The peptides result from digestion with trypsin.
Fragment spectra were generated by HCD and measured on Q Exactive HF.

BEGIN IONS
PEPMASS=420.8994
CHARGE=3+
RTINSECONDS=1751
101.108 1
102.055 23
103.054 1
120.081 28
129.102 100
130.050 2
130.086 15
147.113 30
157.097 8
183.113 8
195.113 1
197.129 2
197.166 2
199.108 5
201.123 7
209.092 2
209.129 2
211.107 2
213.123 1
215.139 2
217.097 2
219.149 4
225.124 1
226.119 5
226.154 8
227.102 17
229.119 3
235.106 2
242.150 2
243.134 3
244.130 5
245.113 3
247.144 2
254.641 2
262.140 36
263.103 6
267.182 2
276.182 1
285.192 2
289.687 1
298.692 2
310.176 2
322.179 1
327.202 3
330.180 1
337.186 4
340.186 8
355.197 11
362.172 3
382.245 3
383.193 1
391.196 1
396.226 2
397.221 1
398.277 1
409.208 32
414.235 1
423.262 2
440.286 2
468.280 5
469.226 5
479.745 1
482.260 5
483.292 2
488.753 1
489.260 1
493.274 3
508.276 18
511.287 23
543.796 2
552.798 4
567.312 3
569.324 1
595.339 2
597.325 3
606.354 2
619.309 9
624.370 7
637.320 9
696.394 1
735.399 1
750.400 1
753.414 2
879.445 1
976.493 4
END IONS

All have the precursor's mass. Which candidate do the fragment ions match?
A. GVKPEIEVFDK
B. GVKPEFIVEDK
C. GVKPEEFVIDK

A, namely GVKPEIEVFDK. Per candidate, the matched b and y ions number 17 for A, 11 for B and 11 for C.

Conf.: very high
Fragment ions: 147.113 y(1), 262.140 y(2), 409.208 y(3), 508.276 y(4), 254.641 y(4)^2, 637.320 y(5), 750.400 y(6), 879.445 y(7), 976.493 y(8), 488.753 y(8)^2, 552.798 y(9)^2, 157.097 b(2), 285.192 b(3), 382.245 b(4), 511.287 b(5), 624.370 b(6), 753.414 b(7), 130.086 y(1)-NH3, 244.130 y(2)-H2O, 245.113 y(2)-NH3, 391.196 y(3)-H2O, 619.309 y(5)-H2O, 479.745 y(8)-H2O^2, 543.796 y(9)-H2O^2, 267.182 b(3)-H2O, 183.113 b(4)-NH3^2, 493.274 b(5)-H2O, 247.144 b(5)-H2O^2, 735.399 b(7)-H2O, 129.102 a(2), 483.292 a(5), 199.108 internal PE-CO, 201.123 internal EV-CO, 209.092 internal PE-H2O, 211.107 internal EV-H2O, 215.139 internal EI-CO, 225.124 internal EI-H2O, 226.154 internal KP, 227.102 internal PE, 229.119 internal EV, 235.106 internal FD-CO, 243.134 internal EI, 263.103 internal FD, 322.179 internal PEI-H2O, 337.186 internal KPE-H2O, 340.186 internal PEI, 355.197 internal KPE, 362.172 internal VFD, 468.280 internal KPEI, 469.226 internal PEIE, 101.108 imm K, 102.055 imm E, 120.081 imm F, 489.260 y(8)^2+i